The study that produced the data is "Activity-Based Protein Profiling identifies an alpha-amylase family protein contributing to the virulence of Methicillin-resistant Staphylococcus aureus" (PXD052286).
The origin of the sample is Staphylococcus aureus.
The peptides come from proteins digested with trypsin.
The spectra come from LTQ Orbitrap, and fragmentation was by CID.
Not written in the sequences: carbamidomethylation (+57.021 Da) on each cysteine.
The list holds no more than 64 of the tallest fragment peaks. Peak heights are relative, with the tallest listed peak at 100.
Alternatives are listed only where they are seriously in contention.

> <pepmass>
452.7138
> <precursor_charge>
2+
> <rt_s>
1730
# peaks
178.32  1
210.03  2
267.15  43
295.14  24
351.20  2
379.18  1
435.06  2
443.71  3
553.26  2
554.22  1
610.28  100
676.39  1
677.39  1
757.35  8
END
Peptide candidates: {"FFGSDGFK": 0.99}
Modified residues: none
Elemental formula: C44H57N9O12
Precursor error: +0.4 ppm
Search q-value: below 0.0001
Protein: Phosphoglucosamine mutase (glmM, P65704)
Order not fixed by the main ion series: S4-D5, G6-K8
Peak assignments: y3 (351.20), y5 (553.26), y6 (610.28), y7 (757.35), y7²⁺ (379.18), b2 (295.14), b5 (554.22), a2 (267.15), precursor-H2O²⁺ (443.71)